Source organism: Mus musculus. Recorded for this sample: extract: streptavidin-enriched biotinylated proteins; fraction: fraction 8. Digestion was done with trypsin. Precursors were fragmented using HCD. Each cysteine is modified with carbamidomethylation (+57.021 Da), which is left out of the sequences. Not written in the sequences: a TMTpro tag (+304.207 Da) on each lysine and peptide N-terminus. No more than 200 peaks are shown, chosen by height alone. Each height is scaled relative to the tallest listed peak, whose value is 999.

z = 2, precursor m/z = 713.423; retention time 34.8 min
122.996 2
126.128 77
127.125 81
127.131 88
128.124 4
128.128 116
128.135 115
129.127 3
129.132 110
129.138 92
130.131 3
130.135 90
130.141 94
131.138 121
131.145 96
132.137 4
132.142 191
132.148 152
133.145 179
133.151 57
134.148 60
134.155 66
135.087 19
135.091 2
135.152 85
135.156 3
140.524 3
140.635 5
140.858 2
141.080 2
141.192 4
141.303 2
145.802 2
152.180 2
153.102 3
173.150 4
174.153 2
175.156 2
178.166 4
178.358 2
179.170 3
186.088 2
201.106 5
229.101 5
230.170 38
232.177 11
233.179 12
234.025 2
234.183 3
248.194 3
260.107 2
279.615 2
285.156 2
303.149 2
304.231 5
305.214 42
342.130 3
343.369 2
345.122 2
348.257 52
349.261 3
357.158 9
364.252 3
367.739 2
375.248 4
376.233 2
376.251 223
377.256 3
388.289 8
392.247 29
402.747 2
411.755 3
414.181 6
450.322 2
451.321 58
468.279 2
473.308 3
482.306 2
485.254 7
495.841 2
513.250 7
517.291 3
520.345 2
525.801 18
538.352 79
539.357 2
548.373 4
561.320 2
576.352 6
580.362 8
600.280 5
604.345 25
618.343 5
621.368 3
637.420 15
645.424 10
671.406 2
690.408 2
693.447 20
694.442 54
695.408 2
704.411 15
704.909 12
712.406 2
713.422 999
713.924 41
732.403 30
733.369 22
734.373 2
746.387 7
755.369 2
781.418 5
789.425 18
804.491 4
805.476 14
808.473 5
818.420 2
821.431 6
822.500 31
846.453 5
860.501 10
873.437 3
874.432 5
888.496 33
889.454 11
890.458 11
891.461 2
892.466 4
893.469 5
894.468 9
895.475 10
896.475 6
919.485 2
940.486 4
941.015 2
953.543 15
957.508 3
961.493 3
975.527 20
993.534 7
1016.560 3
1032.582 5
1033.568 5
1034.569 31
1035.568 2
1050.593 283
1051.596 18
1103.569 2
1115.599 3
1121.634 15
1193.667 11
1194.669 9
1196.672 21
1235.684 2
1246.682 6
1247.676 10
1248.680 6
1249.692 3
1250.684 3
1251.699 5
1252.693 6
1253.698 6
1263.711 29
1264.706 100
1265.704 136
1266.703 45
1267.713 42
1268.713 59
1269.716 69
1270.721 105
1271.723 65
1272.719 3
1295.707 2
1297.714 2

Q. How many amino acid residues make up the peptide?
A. Peptide length = 8 residues.

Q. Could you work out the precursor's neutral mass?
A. Mass (neutral) 1424.831 Da, computed as (m/z − 1.00728) × 2.

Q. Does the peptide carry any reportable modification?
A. No reportable modification.

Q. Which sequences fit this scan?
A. APMQGVSK
How sure: 99%

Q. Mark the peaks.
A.
m/z 451.321: y1
m/z 538.352: y2
m/z 637.420: y3
m/z 694.442: y4
m/z 822.500: y5
m/z 411.755: y5^2
m/z 953.543: y6
m/z 1050.593: y7
m/z 525.801: y7^2
m/z 376.251: b1
m/z 473.308: b2
m/z 604.345: b3
m/z 732.403: b4
m/z 789.425: b5
m/z 888.496: b6
m/z 975.527: b7
m/z 520.345: y2-H2O
m/z 804.491: y5-H2O
m/z 805.476: y5-NH3
m/z 402.747: y5-H2O^2
m/z 1032.582: y7-H2O
m/z 1033.568: y7-NH3
m/z 517.291: y7-NH3^2
m/z 957.508: b7-H2O
m/z 348.257: a1
m/z 576.352: a3
m/z 860.501: a6
m/z 704.411: parent-H2O^2
m/z 713.422: parent^2
m/z 186.088: internal-QG
m/z 201.106: internal-PM-CO
m/z 229.101: internal-PM
m/z 260.107: internal-MQ
m/z 285.156: internal-QGV
m/z 357.158: internal-PMQ
m/z 414.181: internal-PMQG
m/z 513.250: internal-PMQGV
m/z 600.280: internal-PMQGVS
m/z 305.214: intact tag
m/z 126.128: tag reporter
m/z 127.125: tag reporter
m/z 127.131: tag reporter
m/z 128.124: tag reporter
m/z 128.128: tag reporter
m/z 128.135: tag reporter
m/z 129.127: tag reporter
m/z 129.132: tag reporter
m/z 129.138: tag reporter
m/z 130.131: tag reporter
m/z 130.135: tag reporter
m/z 130.141: tag reporter
m/z 131.138: tag reporter
m/z 131.145: tag reporter
m/z 132.137: tag reporter
m/z 132.142: tag reporter
m/z 132.148: tag reporter
m/z 133.145: tag reporter
m/z 133.151: tag reporter
m/z 134.148: tag reporter
m/z 134.155: tag reporter
m/z 135.152: tag reporter
m/z 135.156: tag reporter
m/z 349.261: a1 M+1
m/z 377.256: b1 M+1
m/z 539.357: y2 M+1
m/z 704.909: parent-H2O^2 M+1
m/z 713.924: parent^2 M+1
m/z 1051.596: y7 M+1

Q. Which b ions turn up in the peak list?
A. b1, b2, b3, b4, b5, b6 and b7.

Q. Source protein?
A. Cilia- and flagella-associated protein 418 (Cfap418, Q3UJP5), residues 97 to 104.

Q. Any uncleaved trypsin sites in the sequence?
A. Missed cleavages: none.

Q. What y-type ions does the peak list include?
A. y1, y2, y3, y4, y5, y6 and y7.